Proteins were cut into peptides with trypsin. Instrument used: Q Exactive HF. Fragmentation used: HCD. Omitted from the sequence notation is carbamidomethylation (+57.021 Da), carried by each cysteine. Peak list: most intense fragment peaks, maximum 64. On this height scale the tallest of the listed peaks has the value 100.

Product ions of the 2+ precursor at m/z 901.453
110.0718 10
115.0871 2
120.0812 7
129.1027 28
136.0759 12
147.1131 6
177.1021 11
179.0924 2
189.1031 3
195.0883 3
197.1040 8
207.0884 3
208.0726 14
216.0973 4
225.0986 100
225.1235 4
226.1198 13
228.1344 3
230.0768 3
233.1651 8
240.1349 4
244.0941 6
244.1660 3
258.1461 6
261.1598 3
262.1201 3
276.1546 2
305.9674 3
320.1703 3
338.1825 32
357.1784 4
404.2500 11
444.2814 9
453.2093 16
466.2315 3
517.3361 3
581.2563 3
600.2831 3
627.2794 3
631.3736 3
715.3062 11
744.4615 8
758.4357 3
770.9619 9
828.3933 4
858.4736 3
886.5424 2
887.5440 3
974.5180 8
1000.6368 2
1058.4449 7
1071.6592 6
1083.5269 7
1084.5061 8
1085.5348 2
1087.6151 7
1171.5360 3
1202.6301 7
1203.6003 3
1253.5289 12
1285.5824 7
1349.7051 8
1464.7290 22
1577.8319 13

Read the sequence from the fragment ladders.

Taking the precursor at m/z 901.453 with its charge of 2+, we get a neutral mass of 1800.891 Da.

The y ions, taken from the C-terminus, build up from water plus a proton (19.018):
y1 147.1131: +128.0953 = K
y2 276.1546: +129.0415 = E
y3 404.2500: +128.0954 = K
y4 517.3361: +113.0861 = L/I
y5 631.3736: +114.0375 = N
y6 744.4615: +113.0879 = L/I
y8 974.5180: +230.0565 = a mass that would fit D + D
y9 1087.6151: +113.0971 = L/I
y10 1202.6301: +115.0150 = D
y11 1349.7051: +147.0750 = F
y12 1464.7290: +115.0239 = D
y13 1577.8319: +113.1029 = L/I
Delta (MH+ - last y): 224.07 = an unresolved gap

b series, reading in from the N-terminus, initial value a proton (1.007):
b2 225.0986: +224.0913 = a gap that could be H + S
b3 338.1825: +113.0839 = L/I
b4 453.2093: +115.0268 = D
b5 600.2831: +147.0738 = F
b6 715.3062: +115.0231 = D
b7 828.3933: +113.0871 = L/I
b9 1058.4449: +230.0516 = a mass that would fit D + D
b10 1171.5360: +113.0911 = L/I
b11 1285.5824: +114.0464 = N

From these steps alone: {224.0913}LDFDL{230.0516}LNLKEK. Mass does not tell L from I, so L stands for either.

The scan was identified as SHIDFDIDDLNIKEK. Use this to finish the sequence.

224.0913: SH, 224.091 by calculation
230.0516: DD, 230.054 by calculation
Its calculated mass is 1800.889 Da, and the precursor gives 1800.891.

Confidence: 99%
Peak labels:
110.0718: Imm-H
120.0812: Imm-F
129.1027: y1-H2O
147.1131: y1
197.1040: a2
207.0884: b2-H2O
225.0986: b2
228.1344: int(LN)
258.1461: y2-H2O
276.1546: y2
320.1703: b3-H2O
338.1825: b3
404.2500: y3
453.2093: b4
517.3361: y4
600.2831: b5
631.3736: y5
715.3062: b6
744.4615: y6
828.3933: b7
974.5180: y8
1058.4449: b9
1087.6151: y9
1171.5360: b10
1202.6301: y10
1285.5824: b11
1349.7051: y11
1464.7290: y12
1577.8319: y13